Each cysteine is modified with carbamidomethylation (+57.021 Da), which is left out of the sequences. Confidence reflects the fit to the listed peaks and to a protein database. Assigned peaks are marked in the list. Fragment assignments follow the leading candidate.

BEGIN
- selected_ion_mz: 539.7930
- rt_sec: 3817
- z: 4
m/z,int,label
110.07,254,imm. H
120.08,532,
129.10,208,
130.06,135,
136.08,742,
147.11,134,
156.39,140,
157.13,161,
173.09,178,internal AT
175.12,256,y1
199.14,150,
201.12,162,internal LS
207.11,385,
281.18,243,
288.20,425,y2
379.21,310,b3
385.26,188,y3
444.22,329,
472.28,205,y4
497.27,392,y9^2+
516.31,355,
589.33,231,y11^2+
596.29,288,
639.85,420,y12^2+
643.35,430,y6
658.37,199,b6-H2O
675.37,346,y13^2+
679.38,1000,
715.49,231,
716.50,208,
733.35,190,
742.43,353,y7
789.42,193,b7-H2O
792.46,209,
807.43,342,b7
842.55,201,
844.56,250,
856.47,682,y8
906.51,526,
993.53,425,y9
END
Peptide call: LQHPLSMATALHNVGNSPLR - 0.99
Modifications: none | Elemental formula: C93H154N30O27S | Monoisotopic mass: 2155.1320 Da | Mass error: +5.0 ppm | Source protein: non-specific serine/threonine protein kinase (TGME49_253940, S8F7E1) | Residues: 391-410 | Organism: Toxoplasma gondii | Observed mass: 2155.143 Da | Order not shown by the fragments: L1-H3, P4-M7, A10-L11, G15-N16

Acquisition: Sampled organism(s): Toxoplasma gondii ME49. Sample details: strain: ME49; extract: in-gel tryptic digest. Proteins were digested with trypsin. Data acquired on Orbitrap Eclipse.